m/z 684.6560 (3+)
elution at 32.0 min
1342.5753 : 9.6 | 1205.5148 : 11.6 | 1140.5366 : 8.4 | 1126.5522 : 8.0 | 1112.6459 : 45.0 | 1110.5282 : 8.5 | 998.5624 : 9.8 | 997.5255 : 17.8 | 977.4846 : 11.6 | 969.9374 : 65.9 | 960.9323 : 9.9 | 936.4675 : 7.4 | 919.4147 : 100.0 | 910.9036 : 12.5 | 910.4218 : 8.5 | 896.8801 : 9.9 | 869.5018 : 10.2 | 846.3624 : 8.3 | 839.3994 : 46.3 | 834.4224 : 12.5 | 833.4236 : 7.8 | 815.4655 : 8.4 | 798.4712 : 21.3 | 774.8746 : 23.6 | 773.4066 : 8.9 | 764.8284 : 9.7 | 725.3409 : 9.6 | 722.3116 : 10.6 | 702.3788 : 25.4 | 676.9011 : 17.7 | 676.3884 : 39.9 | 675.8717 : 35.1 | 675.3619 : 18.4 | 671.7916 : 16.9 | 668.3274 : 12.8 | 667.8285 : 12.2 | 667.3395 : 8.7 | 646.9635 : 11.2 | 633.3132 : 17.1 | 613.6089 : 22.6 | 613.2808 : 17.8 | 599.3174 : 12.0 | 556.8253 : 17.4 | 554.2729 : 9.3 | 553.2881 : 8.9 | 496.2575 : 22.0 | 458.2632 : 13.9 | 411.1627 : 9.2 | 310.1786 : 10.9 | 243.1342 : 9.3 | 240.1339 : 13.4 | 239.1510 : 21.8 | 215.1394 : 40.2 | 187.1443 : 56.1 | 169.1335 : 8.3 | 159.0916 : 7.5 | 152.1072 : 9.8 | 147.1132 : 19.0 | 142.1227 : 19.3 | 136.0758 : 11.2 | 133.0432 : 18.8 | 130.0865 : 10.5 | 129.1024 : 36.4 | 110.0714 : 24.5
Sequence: LTC[Carbamidomethyl]EVDREDTTVHWYK
Estimated probability: 99%
Could also be: n/a
Elemental formula: C89H134N24O30S
Precursor error: +2.1 ppm
Share of listed intensity explained: 51%
Protein's organism: Mus musculus
Neutral mass: 2050.946 Da
Order taken from the database: R7-T10, T11-V12
Assignments: 147.11 (y1); 310.18 (y2); 496.26 (y3); 633.31 (y4); 833.42 (y6); 667.83 (y10 2+); 725.34 (y11 2+); 774.87 (y12 2+); 839.40 (y13 2+); 919.41 (y14 2+); 613.28 (y14 3+); 969.94 (y15 2+); 646.96 (y15 3+); 215.14 (b2); 129.10 (y1-H2O); 130.09 (y1-NH3); 910.90 (y14-NH3 2+); 960.93 (y15-H2O 2+); 187.14 (a2); 110.07 (immonium H); 133.04 (immonium C(cam)); 136.08 (immonium Y); 159.09 (immonium W); 668.33 (y10 2+ isotope)

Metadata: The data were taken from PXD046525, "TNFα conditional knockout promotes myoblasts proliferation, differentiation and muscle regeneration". The sample was prepared from Mus musculus. Sample details: material: primary myoblasts; genotype: floxed control (Tnf flox); time: 2 days differentiation; extract: nuclear protein fraction. Proteolysis was carried out with trypsin. Data were collected with HCD fragmentation on Orbitrap Exploris 480.